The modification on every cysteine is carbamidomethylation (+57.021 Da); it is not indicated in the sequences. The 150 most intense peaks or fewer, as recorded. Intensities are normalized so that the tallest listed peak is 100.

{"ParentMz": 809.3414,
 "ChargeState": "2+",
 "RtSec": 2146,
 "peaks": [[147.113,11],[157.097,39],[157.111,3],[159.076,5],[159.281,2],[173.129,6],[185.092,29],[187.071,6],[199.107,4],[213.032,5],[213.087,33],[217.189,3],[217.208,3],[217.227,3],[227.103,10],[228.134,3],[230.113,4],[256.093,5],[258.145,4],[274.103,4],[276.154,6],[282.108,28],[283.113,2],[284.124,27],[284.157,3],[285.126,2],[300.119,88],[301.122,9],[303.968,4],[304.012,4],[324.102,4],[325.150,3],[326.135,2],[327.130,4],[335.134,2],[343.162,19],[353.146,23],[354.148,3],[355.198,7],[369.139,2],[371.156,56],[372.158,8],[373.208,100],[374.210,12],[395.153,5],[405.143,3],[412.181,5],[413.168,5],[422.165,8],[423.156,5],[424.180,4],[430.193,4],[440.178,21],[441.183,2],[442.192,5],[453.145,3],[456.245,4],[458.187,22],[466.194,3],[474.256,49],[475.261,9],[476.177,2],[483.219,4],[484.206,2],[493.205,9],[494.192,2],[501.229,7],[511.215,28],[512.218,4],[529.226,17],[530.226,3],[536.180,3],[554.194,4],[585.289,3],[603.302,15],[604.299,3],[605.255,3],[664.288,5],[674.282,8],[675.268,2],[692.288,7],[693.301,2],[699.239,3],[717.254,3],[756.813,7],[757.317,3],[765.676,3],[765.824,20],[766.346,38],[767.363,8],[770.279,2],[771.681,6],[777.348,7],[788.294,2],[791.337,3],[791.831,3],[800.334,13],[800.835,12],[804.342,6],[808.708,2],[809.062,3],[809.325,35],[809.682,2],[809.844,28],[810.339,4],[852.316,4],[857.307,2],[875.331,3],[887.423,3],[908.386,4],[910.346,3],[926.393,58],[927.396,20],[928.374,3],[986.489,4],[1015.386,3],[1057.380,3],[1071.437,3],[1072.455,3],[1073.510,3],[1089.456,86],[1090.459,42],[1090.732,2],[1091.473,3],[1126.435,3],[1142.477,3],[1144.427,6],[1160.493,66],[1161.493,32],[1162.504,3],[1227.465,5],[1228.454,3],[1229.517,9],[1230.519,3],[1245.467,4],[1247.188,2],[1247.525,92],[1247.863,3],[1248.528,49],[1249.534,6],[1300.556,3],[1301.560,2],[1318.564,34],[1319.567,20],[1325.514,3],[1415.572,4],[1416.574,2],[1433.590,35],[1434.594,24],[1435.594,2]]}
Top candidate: SPDASAYCYETPEK, very strong, 99%
Modified residues: only the fixed ones
Explained intensity: 82%
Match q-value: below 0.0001
Order not shown by the fragments: none
Explained peaks:
- 373.208: y3
- 1247.525: y10
- 300.119: b3
- 1089.456: y8
- 1160.493: y9
- 926.393: y7
- 371.156: b4
- 474.256: y4
- 1248.528: y10 iso1
- 1090.459: y8 iso1
- 157.097: a2
- 1433.590: y12
- 1318.564: y11
- 213.087: PD internal
- 1161.493: y9 iso1
- 185.092: b2
- 511.215: b6-H2O
- 282.108: b3-H2O
- 284.124: PDA internal
- 1434.594: y12 iso1
- 353.146: b4-H2O
- 458.187: b5
- 440.178: b5-H2O
- 765.824: y13²⁺
- 1319.567: y11 iso1
- 927.396: y7 iso1
- 343.162: a4
- 529.226: b6
- 603.302: y5
- 800.334: prec-H2O²⁺
- 800.835: prec-H2O²⁺ iso1
- 374.210: y3 iso1
- 147.113: y1
- 227.103: PE internal
- 475.261: y4 iso1
- 1229.517: y10-H2O
- 301.122: b3 iso1
- 372.158: b4 iso1
- 674.282: b7-H2O
- 692.288: b7
- 501.229: a6
- 756.813: y13-H2O²⁺
- 355.198: y3-H2O
- 187.071: DA internal
- 276.154: y2
- 1249.534: y10 iso2
- 1144.427: b10
- 159.076: AS internal
- 1227.465: b11-H2O
- 256.093: DAS-H2O internal
- 442.192: PDASA internal
- 456.245: y4-H2O
- 258.145: y2-H2O
- 430.193: a5
- 324.102: YC internal
- 199.107: TP internal
- 512.218: b6-H2O iso1
- 852.316: b8
- 554.194: CYET internal
- 908.386: y7-H2O
- 274.103: DAS internal
- 1415.572: y12-H2O
- 230.113: ASA internal
- 1245.467: b11
- 585.289: y5-H2O
- 1230.519: y10-H2O iso1
- 605.255: PDASAY internal
- 1162.504: y9 iso2
- 1300.556: y11-H2O
- 1015.386: b9
- 530.226: b6 iso1
- 757.317: y13-H2O²⁺ iso1
- 1142.477: y9-H2O
- 354.148: b4-H2O iso1
- 1071.437: y8-H2O
- 453.145: CYE internal
- 283.113: b3-H2O iso1
- 285.126: PDA internal iso1
- 1301.560: y11-H2O iso1
- 1416.574: y12-H2O iso1
- 441.183: b5-H2O iso1
- 1435.594: y12 iso2

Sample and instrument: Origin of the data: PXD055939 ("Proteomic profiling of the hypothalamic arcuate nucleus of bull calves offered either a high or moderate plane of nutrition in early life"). In terms of species, the sample is from Bos taurus. The digest was prepared with trypsin. Tandem mass spectra were obtained on Q Exactive HF by means of HCD fragmentation.